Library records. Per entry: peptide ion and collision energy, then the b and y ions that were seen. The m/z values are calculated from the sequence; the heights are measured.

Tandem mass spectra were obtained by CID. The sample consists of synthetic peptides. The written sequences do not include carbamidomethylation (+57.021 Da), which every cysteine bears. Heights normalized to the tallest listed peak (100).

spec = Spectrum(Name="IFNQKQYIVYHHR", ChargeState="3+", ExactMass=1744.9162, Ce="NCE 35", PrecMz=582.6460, mz_values=[175.119, 225.122, 261.160, 306.654, 312.178, 356.188, 375.203, 380.211, 412.730, 449.237, 461.743, 494.262, 503.261, 518.285, 558.291, 567.819, 612.300, 622.338, 649.351, 686.368, 711.369, 717.880, 743.389, 759.415, 786.410, 816.923, 824.453, 922.478, 987.516, 1035.562, 1134.631], intensity_values=[14, 5, 14, 15, 39, 14, 7, 2, 15, 32, 20, 7, 58, 12, 12, 27, 49, 14, 2, 8, 53, 7, 100, 7, 20, 10, 8, 19, 2, 10, 3], assignment=["y1", "y3 2+", "b2", "y4 2+", "y2", "y5 2+", "b3", "b6 2+", "y6 2+", "y3", "b7 2+", "y7 2+", "b4", "b8 2+", "y8 2+", "b9 2+", "y4", "y9 2+", "b10 2+", "y10 2+", "y5", "b11 2+", "y11 2+", "b6", "b12 2+", "y12 2+", "y6", "b7", "y7", "b8", "b9"])

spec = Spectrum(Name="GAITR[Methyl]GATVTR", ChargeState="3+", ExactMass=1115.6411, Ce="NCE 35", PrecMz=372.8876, mz_values=[129.066, 175.119, 238.645, 242.150, 257.161, 274.164, 276.167, 285.672, 302.674, 321.190, 343.198, 387.733, 421.248, 438.257, 471.772, 476.283, 494.799, 513.314, 547.320, 604.341, 641.373, 742.421], intensity_values=[10, 2, 7, 8, 5, 1, 7, 2, 5, 20, 3, 5, 3, 52, 1, 18, 100, 1, 1, 2, 3, 1], assignment=["b2", "y1", "y4 2+", "b3", "b5 2+", "y5 2+", "y2", "b6 2+", "y6 2+", "b7 2+", "b4", "y7 2+", "b9 2+", "y8 2+", "b10 2+", "y4", "y9 2+", "b5", "y5", "y6", "b7", "b8"])

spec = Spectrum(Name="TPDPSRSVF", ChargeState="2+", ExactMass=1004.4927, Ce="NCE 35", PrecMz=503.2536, mz_values=[166.086, 199.108, 265.155, 314.135, 327.664, 346.690, 371.180, 404.203, 411.187, 420.714, 452.730, 508.288, 595.320, 654.321, 692.373, 741.353, 807.400, 840.421, 904.452], intensity_values=[19, 20, 2, 45, 2, 10, 5, 20, 2, 65, 81, 1, 8, 3, 100, 4, 44, 30, 2], assignment=["y1", "b2", "y2", "b3", "b6 2+", "y6 2+", "b7 2+", "y7 2+", "b4", "b8 2+", "y8 2+", "y4", "y5", "b6", "y6", "b7", "y7", "b8", "y8"])

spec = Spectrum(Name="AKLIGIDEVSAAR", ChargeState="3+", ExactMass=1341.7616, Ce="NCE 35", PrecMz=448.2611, mz_values=[175.119, 202.616, 246.156, 252.150, 298.710, 313.223, 317.193, 356.224, 374.185, 404.225, 420.745, 426.307, 430.727, 459.238, 470.279, 483.329, 503.294, 513.795, 515.780, 549.314, 572.322, 584.832, 596.413, 632.336, 711.440, 747.363, 840.483, 939.551], intensity_values=[2, 6, 12, 7, 3, 5, 23, 4, 8, 100, 18, 11, 3, 2, 35, 5, 17, 14, 3, 21, 1, 2, 12, 5, 5, 3, 19, 3], assignment=["y1", "y4 2+", "y2", "y5 2+", "b6 2+", "b3", "y3", "b7 2+", "y7 2+", "y4", "b8 2+", "b4", "y8 2+", "y9 2+", "b9 2+", "b5", "y5", "b10 2+", "y10 2+", "b11 2+", "y11 2+", "b12 2+", "b6", "y6", "b7", "y7", "b8", "b9"])